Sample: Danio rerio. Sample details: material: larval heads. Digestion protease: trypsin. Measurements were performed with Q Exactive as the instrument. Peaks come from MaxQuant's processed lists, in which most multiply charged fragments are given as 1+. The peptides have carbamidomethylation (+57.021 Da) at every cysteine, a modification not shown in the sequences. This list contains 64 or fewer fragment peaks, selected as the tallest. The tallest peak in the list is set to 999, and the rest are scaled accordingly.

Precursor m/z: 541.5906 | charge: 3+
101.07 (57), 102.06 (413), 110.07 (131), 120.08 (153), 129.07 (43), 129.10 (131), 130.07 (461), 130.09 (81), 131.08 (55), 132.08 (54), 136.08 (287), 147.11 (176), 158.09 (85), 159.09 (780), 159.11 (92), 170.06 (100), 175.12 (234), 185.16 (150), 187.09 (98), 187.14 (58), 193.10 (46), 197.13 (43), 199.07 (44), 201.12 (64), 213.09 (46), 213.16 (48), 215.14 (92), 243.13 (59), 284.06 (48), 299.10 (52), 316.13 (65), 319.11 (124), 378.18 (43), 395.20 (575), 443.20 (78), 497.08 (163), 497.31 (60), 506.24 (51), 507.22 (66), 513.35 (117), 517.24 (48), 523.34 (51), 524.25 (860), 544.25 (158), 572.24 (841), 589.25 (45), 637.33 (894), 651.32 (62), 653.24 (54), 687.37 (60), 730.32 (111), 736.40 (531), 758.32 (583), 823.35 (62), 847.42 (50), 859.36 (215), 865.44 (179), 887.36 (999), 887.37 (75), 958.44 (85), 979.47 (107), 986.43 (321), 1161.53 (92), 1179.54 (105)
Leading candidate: RDNGEWEVIEGYR - confident, 99%
Modified residues: none; Precursor mass error: +0.9 ppm; Matched intensity: 73%; Cleavages seen: 8 of 12; Protein: glutamate dehydrogenase [NAD(P)(+)] (glud1b, Q6P3L9); Protein positions: 108-120; Observed mass: 1621.750 Da
Matched peaks: 102.06 = imm(E); 136.08 = imm(Y); 158.09 = y1-NH3; 159.09 = imm(W); 175.12 = y1; 185.16 = int(VI-CO); 213.16 = int(VI); 215.14 = int(IE-CO); 243.13 = int(IE); 316.13 = int(EW); 378.18 = y3-NH3; 395.20 = y3; 443.20 = b4; 506.24 = y4-H2O; 507.22 = y4-NH3; 524.25 = y4; 544.25 = a5; 572.24 = b5; 637.33 = y5; 730.32 = a6; 736.40 = y6; 758.32 = b6; 847.42 = y7-H2O; 859.36 = a7; 865.44 = y7; 887.36 = b7; 958.44 = a8; 986.43 = b8